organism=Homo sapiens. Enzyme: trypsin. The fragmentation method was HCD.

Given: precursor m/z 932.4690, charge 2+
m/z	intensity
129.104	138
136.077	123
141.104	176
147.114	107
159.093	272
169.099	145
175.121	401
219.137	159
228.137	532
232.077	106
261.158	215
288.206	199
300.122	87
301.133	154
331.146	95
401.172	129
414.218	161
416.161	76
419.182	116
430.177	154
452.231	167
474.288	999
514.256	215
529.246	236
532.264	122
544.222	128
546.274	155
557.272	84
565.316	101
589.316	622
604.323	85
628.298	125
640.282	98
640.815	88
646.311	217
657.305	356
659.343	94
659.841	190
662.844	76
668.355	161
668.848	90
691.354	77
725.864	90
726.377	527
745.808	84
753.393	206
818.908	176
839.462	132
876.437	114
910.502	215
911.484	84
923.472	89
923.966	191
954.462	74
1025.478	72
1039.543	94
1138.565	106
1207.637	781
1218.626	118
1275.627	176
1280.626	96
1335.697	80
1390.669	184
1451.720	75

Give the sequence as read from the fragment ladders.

Since the precursor at m/z 932.4690 has charge 2+, its neutral mass is 1862.923 Da.

y-ion series, C-terminus onward, starting at 19.018 (water plus a proton):
y1 175.121: +156.103 = R
y2 288.206: +113.085 = L/I
y3 474.288: +186.082 = W
y4 589.316: +115.028 = a mass that would fit D
y5 726.377: +137.061 = H
y6 839.462: +113.085 = L/I
y7 910.502: +71.040 = A
y8 1039.543: +129.041 = E
y10 1207.637: +168.094 = a mass that would fit A + P
y11 1335.697: +128.060 = Q
Delta (MH+ - last y): 528.23 = a gap that this step does not resolve

b series, read from the N-terminus, beginning at a proton (1.007):
b2 228.137: +227.130 = a mass that would fit A + R, or L/I + N, or Q + V
b3 414.218: +186.081 = W
b4 529.246: +115.028 = D
b5 657.305: +128.059 = Q
b? 1025.478: +368.173 = a gap that this step does not resolve
b? 1138.565: +113.087 = L/I
b? 1275.627: +137.062 = H

So far the sequence reads [gap 227.130]WDQ[gap 168.094]EALH[gap 115.028]WLR, with masses in place of the unread parts. Each L may be isoleucine.

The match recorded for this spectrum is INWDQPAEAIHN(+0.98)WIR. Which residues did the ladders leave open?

The gap of 227.130 is IN, calculated 227.127.
The gap of 168.094 is PA, calculated 168.090.
The gap of 115.028 is N(+0.98), calculated 115.027.
Whole peptide: calculated 1862.906 Da, measured 1862.923.

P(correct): 99%
Ion assignments:
  175.121 y1 +R
  288.206 y2 +I
  474.288 y3 +W
  589.316 y4 +N(+0.98)
  726.377 y5 +H
  839.462 y6 +I
  910.502 y7 +A
  1039.543 y8 +E
  1207.637 y10 +PA
  604.323 y10^2
  1335.697 y11 +Q
  668.355 y11^2
  725.864 y12^2 +D
  818.908 y13^2 +W
  228.137 b2 +IN
  414.218 b3 +W
  529.246 b4 +D
  657.305 b5 +Q
  1025.478 b9
  1138.565 b10 +I
  1275.627 b11 +H
  659.343 y11-H2O^2
  659.841 y11-NH3^2
  640.282 b5-NH3
  923.472 prec-H2O^2
  923.966 prec-NH3^2
  141.104 int PA-CO
  169.099 int PA
  301.133 int NW
  416.161 int NWD
  430.177 int WDQ
  544.222 int NWDQ
  159.093 Imm-W